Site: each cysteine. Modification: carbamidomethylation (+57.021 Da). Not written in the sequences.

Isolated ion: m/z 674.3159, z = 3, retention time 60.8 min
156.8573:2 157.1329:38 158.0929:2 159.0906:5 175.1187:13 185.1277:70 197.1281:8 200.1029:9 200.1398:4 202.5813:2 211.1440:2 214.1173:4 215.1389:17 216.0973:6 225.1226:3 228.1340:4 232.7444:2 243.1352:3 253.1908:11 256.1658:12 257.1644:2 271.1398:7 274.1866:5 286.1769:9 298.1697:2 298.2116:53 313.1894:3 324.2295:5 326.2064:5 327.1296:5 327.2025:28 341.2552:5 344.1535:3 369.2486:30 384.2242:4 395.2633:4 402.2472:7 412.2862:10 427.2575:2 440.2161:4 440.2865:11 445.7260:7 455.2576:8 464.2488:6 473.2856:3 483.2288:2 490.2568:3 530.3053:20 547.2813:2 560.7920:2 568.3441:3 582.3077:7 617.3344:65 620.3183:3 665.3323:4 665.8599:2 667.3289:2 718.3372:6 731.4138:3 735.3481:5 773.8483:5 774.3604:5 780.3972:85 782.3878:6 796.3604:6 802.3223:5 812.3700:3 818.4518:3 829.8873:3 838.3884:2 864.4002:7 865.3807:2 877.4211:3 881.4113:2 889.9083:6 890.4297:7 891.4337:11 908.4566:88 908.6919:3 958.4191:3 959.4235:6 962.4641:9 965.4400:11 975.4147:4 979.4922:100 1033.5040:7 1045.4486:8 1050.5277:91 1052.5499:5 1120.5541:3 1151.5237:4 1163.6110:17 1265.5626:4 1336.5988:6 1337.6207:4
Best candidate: EISQQVANWTEDEDTKK
Estimated probability: 90%
Mods: none | Order not shown by the fragments: E1-I2, S3-Q5, E13-K17
What each peak is:
imm. W: 159.0906
a2: 215.1389
b2-H2O: 225.1226
b2: 243.1352
b4-H2O: 440.2161
y8²⁺: 483.2288
y5: 620.3183
b6-H2O: 667.3289
y12²⁺: 718.3372
y6: 735.3481
y13-NH3²⁺: 773.8483
y7: 864.4002
y15-NH3²⁺: 881.4113
y15²⁺: 889.9083
y8: 965.4400
y9: 1151.5237
y10: 1265.5626
y11: 1336.5988
Further peaks fit a co-eluting peptide: ALIAAQYSGAQVR, charge 2, m/z 674.37; its peaks: y1 175.1187, b2 185.1277, y2 274.1866, b3 298.2116, b4 369.2486, y3 402.2472, b5 440.2865, y4 473.2856, y5 530.3053, b6 568.3441, y6 617.3344, y7 780.3972, y8 908.4566, y9 979.4922, y10 1050.5277, y11 1163.6110

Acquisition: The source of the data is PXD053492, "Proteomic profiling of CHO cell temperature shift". In terms of species, the sample is from Cricetulus griseus. Sample conditions: strain: CHO-K1 (monoclonal antibody producing); material: cells; medium: SFM-II; treatment: temperature shift to 31 °C. The proteins were cleaved with trypsin. The fragmentation method was HCD, and the measurements were made on Orbitrap Eclipse.